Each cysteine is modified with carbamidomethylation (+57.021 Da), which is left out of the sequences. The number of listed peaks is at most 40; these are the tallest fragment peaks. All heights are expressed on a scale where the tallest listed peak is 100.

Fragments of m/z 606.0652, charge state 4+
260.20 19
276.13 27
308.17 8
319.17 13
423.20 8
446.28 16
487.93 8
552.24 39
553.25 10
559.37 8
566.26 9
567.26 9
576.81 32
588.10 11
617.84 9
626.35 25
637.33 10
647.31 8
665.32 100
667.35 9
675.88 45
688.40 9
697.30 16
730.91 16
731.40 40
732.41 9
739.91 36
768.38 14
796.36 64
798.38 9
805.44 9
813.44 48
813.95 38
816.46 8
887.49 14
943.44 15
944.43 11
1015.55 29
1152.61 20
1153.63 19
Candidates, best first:
* VAHDELMFQVVHQAQELWLK: near certain, 99%
Elemental formula: C111H169N29O30S | Calculated monoisotopic mass: 2420.2311 Da | Share of listed intensity explained: 77% | Bonds covered: 16 of 19 | Order not fixed by the main ion series: V1-H3, L19-K20
What each peak is: 260.20 is y2 | 276.13 is internal FQ | 308.17 is b3 | 423.20 is b4 | 446.28 is y3 | 552.24 is b5 | 559.37 is y4 | 576.81 is y9++ | 617.84 is y10-NH3++ | 626.35 is y10++ | 637.33 is a6 | 647.31 is b6-H2O | 665.32 is b6 | 675.88 is y11++ | 688.40 is y5 | 730.91 is y12-H2O++ | 731.40 is y12-NH3++ | 739.91 is y12++ | 796.36 is b7 | 813.44 is y13++ | 816.46 is y6 | 887.49 is y7 | 943.44 is b8 | 1015.55 is y8 | 1152.61 is y9

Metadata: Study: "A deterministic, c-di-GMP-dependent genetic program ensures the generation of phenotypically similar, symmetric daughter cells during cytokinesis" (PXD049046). The material is from Myxococcus xanthus. The sample: material: cells; treatment: biotin 100 µM and cephalexin 35 µg/ml; time: 4 h; medium: 1% CTT liquid medium; extract: streptavidin enrichment of biotinylated proteins, on-bead tryptic digest. The peptides result from digestion with trypsin. Instrument = Orbitrap Exploris 480; fragmentation = HCD.